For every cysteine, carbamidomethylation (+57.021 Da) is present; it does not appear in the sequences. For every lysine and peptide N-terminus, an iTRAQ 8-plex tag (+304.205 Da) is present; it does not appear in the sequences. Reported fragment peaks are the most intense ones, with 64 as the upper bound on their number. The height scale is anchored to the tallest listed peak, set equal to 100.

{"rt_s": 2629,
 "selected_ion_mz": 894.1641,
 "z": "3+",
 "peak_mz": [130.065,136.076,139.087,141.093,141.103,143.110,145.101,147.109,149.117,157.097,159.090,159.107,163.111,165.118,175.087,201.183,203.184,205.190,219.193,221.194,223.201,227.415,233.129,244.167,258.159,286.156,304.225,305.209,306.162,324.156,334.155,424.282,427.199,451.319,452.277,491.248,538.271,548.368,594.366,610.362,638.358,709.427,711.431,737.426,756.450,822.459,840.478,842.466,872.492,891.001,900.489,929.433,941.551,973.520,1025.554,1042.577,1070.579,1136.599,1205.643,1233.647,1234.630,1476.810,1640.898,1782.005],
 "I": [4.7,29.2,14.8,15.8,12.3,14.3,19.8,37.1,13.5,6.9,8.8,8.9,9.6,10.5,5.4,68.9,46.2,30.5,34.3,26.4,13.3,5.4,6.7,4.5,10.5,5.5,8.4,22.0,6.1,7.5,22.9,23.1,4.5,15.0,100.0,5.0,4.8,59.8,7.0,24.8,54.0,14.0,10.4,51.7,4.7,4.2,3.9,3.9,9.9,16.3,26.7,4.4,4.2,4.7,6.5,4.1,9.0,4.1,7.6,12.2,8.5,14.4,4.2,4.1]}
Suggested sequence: FWVYPPEKGQEYPK
Match confidence: very strong
PTMs: only the fixed ones; Elemental formula: C108[13C]21H190N27[15N]3O31; Intensity explained: 48%; Order taken from the database: P5-K8, G9-Q10
Assignments: 136.076 [immonium Y], 159.090 [immonium W], 258.159 [internal WV-CO], 286.156 [internal WV], 305.209 [whole tag], 324.156 [internal PPE], 424.282 [a(1)], 451.319 [y(1)], 452.277 [b(1)], 548.368 [y(2)], 610.362 [a(2)], 638.358 [b(2)], 709.427 [a(3)], 711.431 [y(3)], 737.426 [b(3)], 756.450 [internal PPEK], 822.459 [y(4)-H2O], 840.478 [y(4)], 872.492 [a(4)], 891.001 [y(10)²⁺], 900.489 [b(4)], 973.520 [internal PEKGQE], 1025.554 [y(6)]

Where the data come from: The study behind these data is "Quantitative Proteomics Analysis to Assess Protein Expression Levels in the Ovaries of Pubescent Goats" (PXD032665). In terms of species, the sample is from Capra hircus. Recorded for this sample: strain: Anhui white goat; material: ovary; itraq mix: prepubertal and pubertal ovaries. Enzymatic digestion was performed using trypsin. Instrument = Q Exactive HF.